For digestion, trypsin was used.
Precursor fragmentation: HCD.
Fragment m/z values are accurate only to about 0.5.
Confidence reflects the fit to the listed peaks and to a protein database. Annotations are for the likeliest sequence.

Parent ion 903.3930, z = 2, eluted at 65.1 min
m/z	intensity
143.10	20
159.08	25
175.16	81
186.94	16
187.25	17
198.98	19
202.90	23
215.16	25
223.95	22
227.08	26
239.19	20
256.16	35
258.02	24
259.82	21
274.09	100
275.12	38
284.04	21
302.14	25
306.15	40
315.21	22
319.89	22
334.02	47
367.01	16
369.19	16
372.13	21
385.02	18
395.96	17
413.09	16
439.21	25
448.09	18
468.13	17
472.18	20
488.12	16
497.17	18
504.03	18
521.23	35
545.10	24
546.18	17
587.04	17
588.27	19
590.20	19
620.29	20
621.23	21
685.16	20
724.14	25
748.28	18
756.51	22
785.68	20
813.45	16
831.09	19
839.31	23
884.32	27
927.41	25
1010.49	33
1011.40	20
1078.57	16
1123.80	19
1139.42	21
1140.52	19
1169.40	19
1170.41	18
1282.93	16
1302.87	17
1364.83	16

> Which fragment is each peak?
521.23 y4; 839.31 y7; 1010.49 y9; 1139.42 y10; 302.14 b2; 504.03 b4; 284.04 b2-H2O; 274.09 a2; 159.08 imm. W; 1011.40 y9+i; 1140.52 y10+i

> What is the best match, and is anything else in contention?
DWSDYENGFGNFVQK (confident)

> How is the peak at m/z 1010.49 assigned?
The ion at m/z 1010.49 is y9, corresponding to the last 9 residues (NGFGNFVQK), charge 1+.

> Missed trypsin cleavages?
No.